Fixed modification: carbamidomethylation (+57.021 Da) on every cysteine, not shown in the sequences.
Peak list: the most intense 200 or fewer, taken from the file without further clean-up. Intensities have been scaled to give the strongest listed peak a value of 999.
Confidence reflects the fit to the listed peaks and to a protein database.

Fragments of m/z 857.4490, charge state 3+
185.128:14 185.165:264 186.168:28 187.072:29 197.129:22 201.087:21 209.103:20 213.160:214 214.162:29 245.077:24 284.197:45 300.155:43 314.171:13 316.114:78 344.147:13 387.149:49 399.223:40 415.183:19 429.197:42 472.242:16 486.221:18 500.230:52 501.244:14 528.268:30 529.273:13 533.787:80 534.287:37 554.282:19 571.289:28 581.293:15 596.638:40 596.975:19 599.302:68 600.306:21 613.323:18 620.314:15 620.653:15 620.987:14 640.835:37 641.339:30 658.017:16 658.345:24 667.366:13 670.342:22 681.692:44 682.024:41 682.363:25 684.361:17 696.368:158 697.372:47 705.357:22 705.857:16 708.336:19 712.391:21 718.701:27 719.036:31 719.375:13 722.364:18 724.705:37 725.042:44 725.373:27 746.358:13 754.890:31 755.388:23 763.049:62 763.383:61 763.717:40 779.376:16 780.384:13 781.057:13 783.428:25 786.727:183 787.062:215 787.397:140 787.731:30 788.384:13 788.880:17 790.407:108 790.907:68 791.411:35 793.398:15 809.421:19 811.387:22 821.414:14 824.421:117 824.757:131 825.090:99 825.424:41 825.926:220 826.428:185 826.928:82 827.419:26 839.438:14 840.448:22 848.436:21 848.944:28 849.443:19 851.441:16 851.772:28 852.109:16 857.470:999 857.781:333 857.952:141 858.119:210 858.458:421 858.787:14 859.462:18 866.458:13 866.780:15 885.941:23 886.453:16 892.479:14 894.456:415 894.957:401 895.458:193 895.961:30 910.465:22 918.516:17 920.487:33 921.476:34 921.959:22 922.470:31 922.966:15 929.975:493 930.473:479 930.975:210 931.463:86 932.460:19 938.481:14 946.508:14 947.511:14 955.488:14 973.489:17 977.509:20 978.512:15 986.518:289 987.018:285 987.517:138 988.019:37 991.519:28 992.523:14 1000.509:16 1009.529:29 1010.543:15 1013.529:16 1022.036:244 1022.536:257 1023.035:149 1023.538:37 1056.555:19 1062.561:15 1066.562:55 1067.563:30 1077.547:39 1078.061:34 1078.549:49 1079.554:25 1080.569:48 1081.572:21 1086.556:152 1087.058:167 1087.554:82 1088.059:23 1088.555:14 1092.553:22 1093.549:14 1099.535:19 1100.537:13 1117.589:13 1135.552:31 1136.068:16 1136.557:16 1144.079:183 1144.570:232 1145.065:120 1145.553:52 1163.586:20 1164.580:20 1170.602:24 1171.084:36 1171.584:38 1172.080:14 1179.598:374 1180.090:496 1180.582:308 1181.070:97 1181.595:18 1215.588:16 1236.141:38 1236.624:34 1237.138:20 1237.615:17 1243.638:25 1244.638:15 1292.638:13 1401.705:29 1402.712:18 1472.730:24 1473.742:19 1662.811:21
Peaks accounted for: 696.368 [y6+], 811.387 [y7+ +D], 910.465 [y8+ +V], 1066.562 [y9+ +R], 533.787 [y9++], 640.835 [y11++ +VD], 705.357 [y12++ +E], 754.890 [y13++ +V], 790.407 [y14++ +A], 825.926 [y15++ +A], 894.456 [y16++ +H], 929.975 [y17++ +A], 986.518 [y18++ +L], 1022.036 [y19++ +A], 1086.556 [y20++ +E], 1144.079 [y21++ +D], 763.049 [y21+++], 1179.598 [y22++ +A], 786.727 [y22+++], 1236.141 [y23++ +L], 824.421 [y23+++], 213.160 [b2+ +VL], 284.197 [b3+ +A], 399.223 [b4+ +D], 528.268 [b5+ +E], 599.302 [b6+ +A], 712.391 [b7+ +L], 783.428 [b8+ +A], 920.487 [b9+ +H], 991.519 [b10+ +A], 1062.561 [b11+ +A], 1163.586 [y10-H2O+], 885.941 [y16-NH3++], 977.509 [y18-H2O++], 1013.529 [y19-NH3++], 1077.547 [y20-H2O++], 1135.552 [y21-NH3++], 1171.084 [y22-NH3++], 581.293 [b6-H2O+], 185.165 [a2+], 851.441 [p-H2O+++], 851.772 [p-NH3+++], 185.128 [int. LA], 187.072 [int. AD], 201.087 [int. EA], 209.103 [int. AH], 245.077 [int. DE], 300.155 [int. LAD], 314.171 [int. EAL], 316.114 [int. ADE], 344.147 [int. EVD], 387.149 [int. ADEA], 429.197 [int. LADE], 186.168 [a2+ iso1], 214.162 [b2+ iso1], 529.273 [b5+ iso1], 534.287 [y9++ iso1], 600.306 [b6+ iso1], 641.339 [y11++ iso1], 697.372 [y6+ iso1], 705.857 [y12++ iso1], 755.388 [y13++ iso1], 763.383 [y21+++ iso1], 763.717 [y21+++ iso2], 787.062 [y22+++ iso1], 787.397 [y22+++ iso2], 787.731 [y22+++ iso3], 790.907 [y14++ iso1], 791.411 [y14++ iso2], 824.757 [y23+++ iso1], 825.090 [y23+++ iso2], 825.424 [y23+++ iso3], 826.428 [y15++ iso1], 826.928 [y15++ iso2], 852.109 [p-NH3+++ iso1], 894.957 [y16++ iso1], 895.458 [y16++ iso2], 895.961 [y16++ iso3], 930.473 [y17++ iso1], 930.975 [y17++ iso2], 987.018 [y18++ iso1], 987.517 [y18++ iso2], 988.019 [y18++ iso3], 992.523 [b10+ iso1], 1022.536 [y19++ iso1], 1023.035 [y19++ iso2], 1023.538 [y19++ iso3], 1067.563 [y9+ iso1], 1087.058 [y20++ iso1], 1087.554 [y20++ iso2], 1088.059 [y20++ iso3], 1164.580 [y10-H2O+ iso1], 1171.584 [y22-NH3++ iso1], 1172.080 [y22-NH3++ iso2], 1180.090 [y22++ iso1], 1180.582 [y22++ iso2]
Potential peptides:
1. VLADEALAHAAVEVDRVDTVTGYR (99%)
Modifications: none
Error: +4.5 ppm
Backbone bonds with an ion: 17 of 23
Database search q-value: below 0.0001
Source protein: Methyltransferase (FRAAL5015, Q0RFT6)
Residues: 23-46
Species: Frankia alni
Precursor neutral mass: 2569.325 Da

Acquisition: Species: Frankia alni ACN14a. The sample: strain: ACN14a. Digestion of the proteins employed trypsin. The measurements were made on Q Exactive.